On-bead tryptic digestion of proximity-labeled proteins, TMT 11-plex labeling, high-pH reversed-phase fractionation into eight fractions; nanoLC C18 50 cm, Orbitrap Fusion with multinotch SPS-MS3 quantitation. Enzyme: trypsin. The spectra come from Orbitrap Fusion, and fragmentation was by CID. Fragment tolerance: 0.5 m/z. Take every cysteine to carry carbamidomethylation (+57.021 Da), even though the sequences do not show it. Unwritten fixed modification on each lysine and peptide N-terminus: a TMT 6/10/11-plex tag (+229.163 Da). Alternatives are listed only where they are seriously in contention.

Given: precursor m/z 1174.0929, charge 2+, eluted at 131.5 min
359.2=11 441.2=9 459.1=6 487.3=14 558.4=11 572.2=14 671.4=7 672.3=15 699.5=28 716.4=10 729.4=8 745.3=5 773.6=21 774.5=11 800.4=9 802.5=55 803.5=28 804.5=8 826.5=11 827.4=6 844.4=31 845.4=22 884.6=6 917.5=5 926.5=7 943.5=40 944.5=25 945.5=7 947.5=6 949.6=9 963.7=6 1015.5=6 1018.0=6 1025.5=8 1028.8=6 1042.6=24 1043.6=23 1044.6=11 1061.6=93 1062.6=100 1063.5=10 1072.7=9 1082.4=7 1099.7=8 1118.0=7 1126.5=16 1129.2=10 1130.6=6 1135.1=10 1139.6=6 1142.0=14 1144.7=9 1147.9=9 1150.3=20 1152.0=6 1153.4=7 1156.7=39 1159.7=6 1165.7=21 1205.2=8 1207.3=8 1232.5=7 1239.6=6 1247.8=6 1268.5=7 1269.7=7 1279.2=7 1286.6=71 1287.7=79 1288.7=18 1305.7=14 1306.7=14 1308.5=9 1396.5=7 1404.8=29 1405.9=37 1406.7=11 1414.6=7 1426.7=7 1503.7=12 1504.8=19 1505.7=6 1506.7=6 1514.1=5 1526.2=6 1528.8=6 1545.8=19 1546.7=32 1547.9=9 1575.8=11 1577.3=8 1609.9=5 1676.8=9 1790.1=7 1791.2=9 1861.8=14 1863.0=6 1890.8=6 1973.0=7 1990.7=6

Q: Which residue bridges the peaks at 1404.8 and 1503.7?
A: gap=98.9; residue=valine (V); residue mass=99.1

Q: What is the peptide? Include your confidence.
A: EQANTAVVEDGSDCLAAVLR (99%)

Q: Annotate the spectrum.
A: 1061.6 [y(10)]; 1286.6 [b(10)]; 802.5 [y(7)]; 943.5 [b(7)]; 844.4 [b(6)]; 1404.8 [y(13)]; 803.5 [y(7) iso1]; 944.5 [b(7) iso1]; 1042.6 [b(8)]; 1545.8 [b(13)]; 672.3 [b(4)]; 1305.7 [y(12)]; 487.3 [b(2)]; 1306.7 [y(12) iso1]; 1503.7 [y(14)]; 359.2 [b(1)]; 558.4 [b(3)]; 826.5 [b(6)-H2O]; 441.2 [y(4)-NH3]; 1025.5 [b(8)-NH3]; 1268.5 [b(10)-H2O]; 926.5 [b(7)-NH3]; 1528.8 [b(13)-NH3]; 917.5 [y(8)]

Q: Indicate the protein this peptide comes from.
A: Microtubule-actin cross-linking factor 1, isoforms 6/7 (MACF1, O94854), residues 365 to 384.

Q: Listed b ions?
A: b1, b2, b3, b4, b6, b7, b8, b10 and b13.

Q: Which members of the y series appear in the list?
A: y7, y8, y10, y12, y13 and y14.

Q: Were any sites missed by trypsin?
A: Missed sites: 0.